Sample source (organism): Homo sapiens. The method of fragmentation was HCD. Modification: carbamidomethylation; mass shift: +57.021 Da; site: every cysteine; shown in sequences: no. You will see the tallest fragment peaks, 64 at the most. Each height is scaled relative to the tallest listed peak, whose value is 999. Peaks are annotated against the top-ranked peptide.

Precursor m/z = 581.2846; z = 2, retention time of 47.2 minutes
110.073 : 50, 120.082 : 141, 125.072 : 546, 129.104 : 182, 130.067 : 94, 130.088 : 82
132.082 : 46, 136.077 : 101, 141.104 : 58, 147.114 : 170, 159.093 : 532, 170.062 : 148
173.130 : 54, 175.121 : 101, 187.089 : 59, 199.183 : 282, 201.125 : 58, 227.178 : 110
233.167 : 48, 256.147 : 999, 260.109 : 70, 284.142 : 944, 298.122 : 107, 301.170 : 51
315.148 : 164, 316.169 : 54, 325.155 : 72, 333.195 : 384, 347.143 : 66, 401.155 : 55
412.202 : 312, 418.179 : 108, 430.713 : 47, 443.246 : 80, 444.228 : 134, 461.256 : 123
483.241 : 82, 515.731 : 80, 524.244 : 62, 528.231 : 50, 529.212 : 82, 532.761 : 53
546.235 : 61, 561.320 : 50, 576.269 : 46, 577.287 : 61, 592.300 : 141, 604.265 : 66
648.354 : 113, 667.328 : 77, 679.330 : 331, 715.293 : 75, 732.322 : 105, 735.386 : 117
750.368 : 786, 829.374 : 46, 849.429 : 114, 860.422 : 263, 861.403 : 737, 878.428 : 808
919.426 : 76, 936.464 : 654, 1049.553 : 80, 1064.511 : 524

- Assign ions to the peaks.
  y1-H2O 129.104, y1-NH3 130.088, y1 147.114, immonium W 159.093, a2 256.147, int. MQ 260.109, b2 284.142, int. WQ 315.148, y2-NH3 316.169, y2 333.195, int. SMQ 347.143, b3 412.202, int. QASM 418.179, y7-H2O++ 430.713, y3-H2O 443.246, y3-NH3 444.228, y3 461.256, b4 483.241, y8-NH3++ 524.244, y8++ 532.761, y4 592.300, y5 679.330, y6 750.368, b7 829.374, y7-H2O 860.422, y7-NH3 861.403, y7 878.428, y8 1064.511

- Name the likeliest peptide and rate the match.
  PWQASMQWK 99%

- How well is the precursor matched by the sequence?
  The deviation from the calculated m/z of 581.2791 is +9.4 ppm.

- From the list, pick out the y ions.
  y1, y2, y3, y4, y5, y6, y7 and y8.